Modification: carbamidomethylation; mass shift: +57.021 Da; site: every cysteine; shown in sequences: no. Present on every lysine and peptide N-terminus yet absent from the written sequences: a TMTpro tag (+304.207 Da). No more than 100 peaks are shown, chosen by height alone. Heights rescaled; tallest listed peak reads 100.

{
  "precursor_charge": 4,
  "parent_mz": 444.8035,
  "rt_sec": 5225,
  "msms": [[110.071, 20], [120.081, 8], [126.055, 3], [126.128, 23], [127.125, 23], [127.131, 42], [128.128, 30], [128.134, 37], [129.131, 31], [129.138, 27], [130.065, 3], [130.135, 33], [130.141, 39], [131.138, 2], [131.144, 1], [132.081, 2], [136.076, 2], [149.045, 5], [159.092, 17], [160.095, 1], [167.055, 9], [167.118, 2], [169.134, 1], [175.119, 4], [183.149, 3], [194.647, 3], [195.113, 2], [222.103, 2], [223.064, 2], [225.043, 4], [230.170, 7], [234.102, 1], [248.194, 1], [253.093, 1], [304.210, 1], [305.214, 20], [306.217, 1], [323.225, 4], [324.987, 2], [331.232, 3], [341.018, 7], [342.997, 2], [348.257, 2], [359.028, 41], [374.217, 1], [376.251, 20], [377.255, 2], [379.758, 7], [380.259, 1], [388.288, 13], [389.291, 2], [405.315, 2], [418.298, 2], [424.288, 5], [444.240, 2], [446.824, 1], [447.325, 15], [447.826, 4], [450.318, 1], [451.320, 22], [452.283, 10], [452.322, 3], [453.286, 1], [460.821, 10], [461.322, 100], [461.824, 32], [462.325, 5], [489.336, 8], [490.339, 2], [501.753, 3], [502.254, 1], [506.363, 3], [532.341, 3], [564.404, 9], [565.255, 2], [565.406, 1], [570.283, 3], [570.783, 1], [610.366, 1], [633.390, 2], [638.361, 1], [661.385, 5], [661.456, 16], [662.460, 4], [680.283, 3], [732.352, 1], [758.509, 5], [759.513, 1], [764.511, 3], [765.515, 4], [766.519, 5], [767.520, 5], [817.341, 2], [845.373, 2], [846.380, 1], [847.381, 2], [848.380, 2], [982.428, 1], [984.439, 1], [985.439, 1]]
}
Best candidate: ALKPPPIK (prob. 99%)
Modifications: only the fixed ones | Formula: C66[13C]21H149N13[15N]6O18 | Calculated monoisotopic mass: 1775.1855 Da | Error: -0.3 ppm | Bonds covered: 7 of 7 | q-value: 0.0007 | Neutral mass: 1775.185 Da | Residues whose order the peaks leave open: none
Identified fragments: 126.13 -> tag reporter, 127.13 -> tag reporter, 127.13 -> tag reporter, 128.13 -> tag reporter, 128.13 -> tag reporter, 129.13 -> tag reporter, 129.14 -> tag reporter, 130.14 -> tag reporter, 130.14 -> tag reporter, 131.14 -> tag reporter, 131.14 -> tag reporter, 167.12 -> int PP-CO, 195.11 -> int PP, 305.21 -> intact tag, 306.22 -> intact tag M+1, 331.23 -> y3++, 348.26 -> a1, 376.25 -> b1, 377.26 -> b1 M+1, 379.76 -> y4++, 380.26 -> y4++ M+1, 451.32 -> y1, 452.32 -> y1 M+1, 461.32 -> b3++, 461.82 -> b3++ M+1, 462.33 -> b3++ M+2, 489.34 -> b2, 490.34 -> b2 M+1, 564.40 -> y2, 565.41 -> y2 M+1, 661.46 -> y3, 662.46 -> y3 M+1, 758.51 -> y4, 759.51 -> y4 M+1

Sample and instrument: Taxon: Homo sapiens. The sample was digested using trypsin. Fragment spectra were generated by HCD and measured on Orbitrap Exploris 480.